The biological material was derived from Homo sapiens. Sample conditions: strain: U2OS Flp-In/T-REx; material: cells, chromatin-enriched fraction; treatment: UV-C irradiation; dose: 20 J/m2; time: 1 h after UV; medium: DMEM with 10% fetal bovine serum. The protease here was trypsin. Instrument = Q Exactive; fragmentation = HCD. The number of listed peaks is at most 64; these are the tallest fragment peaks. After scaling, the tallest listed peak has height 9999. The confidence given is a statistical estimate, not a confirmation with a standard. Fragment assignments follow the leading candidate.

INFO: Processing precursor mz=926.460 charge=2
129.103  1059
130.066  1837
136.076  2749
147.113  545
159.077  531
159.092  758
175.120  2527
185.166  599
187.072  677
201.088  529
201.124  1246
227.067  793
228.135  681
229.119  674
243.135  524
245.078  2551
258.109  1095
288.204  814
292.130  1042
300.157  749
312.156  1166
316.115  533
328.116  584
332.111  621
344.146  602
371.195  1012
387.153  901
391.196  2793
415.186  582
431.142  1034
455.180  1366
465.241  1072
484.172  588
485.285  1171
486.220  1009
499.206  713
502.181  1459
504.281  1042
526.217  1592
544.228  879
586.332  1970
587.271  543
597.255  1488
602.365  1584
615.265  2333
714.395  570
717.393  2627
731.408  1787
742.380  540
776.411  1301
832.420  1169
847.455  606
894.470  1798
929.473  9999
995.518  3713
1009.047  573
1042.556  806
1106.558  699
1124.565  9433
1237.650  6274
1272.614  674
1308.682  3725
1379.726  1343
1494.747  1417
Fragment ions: 1124.565 = y9, 1237.650 = y10, 1308.682 = y11, 995.518 = y8, 391.196 = y3, 136.076 = immonium Y, 245.078 = b2, 175.120 = y1, 615.265 = b6, 894.470 = y7, 731.408 = y6, 526.217 = b5-H2O, 597.255 = b6-H2O, 1494.747 = y13, 455.180 = b4-H2O, 1379.726 = y12, 201.124 = LS internal, 258.109 = DAA internal, 504.281 = y4, 371.195 = IDAA internal, 544.228 = b5, 227.067 = b2-H2O, 300.157 = IDA internal, 1106.558 = y9-H2O, 228.135 = NL internal, 187.072 = DA internal, 229.119 = DI internal, 344.146 = DID internal, 415.186 = DIDA internal, 587.271 = a6, 159.077 = DA-CO internal, 243.135 = IE internal
Best match: EDIDAAIETYNLLSER (confidence 0.99)
Modifications: none
Chemical formula: C79H126N20O31
Theoretical neutral mass: 1850.8898 Da
Matched intensity: 59%
Bonds covered: 12 of 15
Taxon: Homo sapiens
Precursor neutral mass: 1850.905 Da